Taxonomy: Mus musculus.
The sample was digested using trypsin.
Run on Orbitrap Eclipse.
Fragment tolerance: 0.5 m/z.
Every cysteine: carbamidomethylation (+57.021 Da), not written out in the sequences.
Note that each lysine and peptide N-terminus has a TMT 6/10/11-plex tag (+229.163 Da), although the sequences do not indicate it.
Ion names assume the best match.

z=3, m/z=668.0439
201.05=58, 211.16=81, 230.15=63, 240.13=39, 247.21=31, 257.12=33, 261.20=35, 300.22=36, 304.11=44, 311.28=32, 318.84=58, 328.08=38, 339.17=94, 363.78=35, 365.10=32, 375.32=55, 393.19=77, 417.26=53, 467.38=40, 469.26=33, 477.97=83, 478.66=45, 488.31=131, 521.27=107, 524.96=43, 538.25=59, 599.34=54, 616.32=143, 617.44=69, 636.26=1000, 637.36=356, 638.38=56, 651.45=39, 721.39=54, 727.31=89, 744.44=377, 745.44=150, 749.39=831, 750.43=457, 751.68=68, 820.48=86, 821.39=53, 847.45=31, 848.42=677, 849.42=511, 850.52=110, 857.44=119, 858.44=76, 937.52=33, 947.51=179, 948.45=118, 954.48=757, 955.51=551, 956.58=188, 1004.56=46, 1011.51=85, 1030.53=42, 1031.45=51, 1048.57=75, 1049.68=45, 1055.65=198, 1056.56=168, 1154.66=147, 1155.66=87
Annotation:
m/z 304.11: y2
m/z 417.26: y3
m/z 488.31: y4
m/z 616.32: y5
m/z 744.44: y6
m/z 857.44: y7
m/z 954.48: y8
m/z 477.97: y8^2+
m/z 1055.65: y9
m/z 1154.66: y10
m/z 393.19: b1
m/z 521.27: b2
m/z 636.26: b3
m/z 749.39: b4
m/z 848.42: b5
m/z 947.51: b6
m/z 1048.57: b7
m/z 524.96: b7^2+
m/z 599.34: y5-NH3
m/z 727.31: y6-NH3
m/z 937.52: y8-NH3
m/z 1030.53: b7-H2O
m/z 721.39: a4
m/z 820.48: a5
m/z 617.44: y5 13C
m/z 637.36: b3 13C
m/z 745.44: y6 13C
m/z 750.43: b4 13C
m/z 858.44: y7 13C
m/z 948.45: b6 13C
m/z 955.51: y8 13C
m/z 1049.68: b7 13C
m/z 1056.56: y9 13C
m/z 1155.66: y10 13C
Putative IDs: {"YQDLVVTPIQQALER": "99%"}
Formula: C87[13C]4H149N22[15N]O27
Calculated monoisotopic mass: 2001.1098 Da
Share of listed intensity explained: 78%
Cleavages seen: 13 of 14
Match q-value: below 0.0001
Source protein: Acyl-coenzyme A amino acid N-acyltransferase 1 (Acnat1, A2AKK5)
Position in protein: 270-284
Organism: Mus musculus
Observed mass: 2001.110 Da
Residues whose order the peaks leave open: E14-R15